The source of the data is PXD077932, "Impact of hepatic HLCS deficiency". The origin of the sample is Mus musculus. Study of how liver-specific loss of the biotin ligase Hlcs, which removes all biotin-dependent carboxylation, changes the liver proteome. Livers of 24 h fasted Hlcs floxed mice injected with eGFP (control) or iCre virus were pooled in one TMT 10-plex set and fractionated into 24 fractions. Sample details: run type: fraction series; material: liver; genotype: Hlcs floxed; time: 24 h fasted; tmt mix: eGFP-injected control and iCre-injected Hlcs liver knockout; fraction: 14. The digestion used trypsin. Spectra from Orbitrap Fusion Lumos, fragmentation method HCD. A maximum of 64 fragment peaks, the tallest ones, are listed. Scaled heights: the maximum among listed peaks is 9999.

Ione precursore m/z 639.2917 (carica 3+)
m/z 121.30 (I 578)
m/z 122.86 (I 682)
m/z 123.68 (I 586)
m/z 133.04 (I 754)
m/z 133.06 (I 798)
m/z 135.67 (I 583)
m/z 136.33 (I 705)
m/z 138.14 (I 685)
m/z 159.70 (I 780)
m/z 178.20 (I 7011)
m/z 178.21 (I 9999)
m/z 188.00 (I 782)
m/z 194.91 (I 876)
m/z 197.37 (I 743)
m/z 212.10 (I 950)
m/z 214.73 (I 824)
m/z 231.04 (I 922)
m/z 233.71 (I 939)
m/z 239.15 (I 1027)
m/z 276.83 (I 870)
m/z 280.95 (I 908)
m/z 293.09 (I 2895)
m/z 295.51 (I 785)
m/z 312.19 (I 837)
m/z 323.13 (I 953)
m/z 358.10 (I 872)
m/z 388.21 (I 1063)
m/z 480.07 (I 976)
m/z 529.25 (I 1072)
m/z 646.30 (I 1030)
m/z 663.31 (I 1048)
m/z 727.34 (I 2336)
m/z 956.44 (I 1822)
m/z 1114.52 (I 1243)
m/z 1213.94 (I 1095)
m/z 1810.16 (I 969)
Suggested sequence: (+229.16)-HAEC(+57.02)TQTGPNQAVC(+57.02)N, 99%
Modifications: a TMT 6/10/11-plex tag on the N-terminus, carbamidomethylation on C4 and carbamidomethylation on C14 | Molecular formula: C73[13C]4H123N24[15N]O28S2 | Theoretical neutral mass: 1914.8515 Da | Matched intensity: 23% | Bonds covered: 7 of 14 | Source protein: Stabilin-2 (Stab2, Q8R4U0) | Organism: Mus musculus
Labelled peaks: 293.09 (y2), 727.34 (b4), 956.44 (b6), 1114.52 (b8), 529.25 (b7(2+)), 663.31 (b10(2+)), 133.06 (y1), 133.04 (imm. C(cam))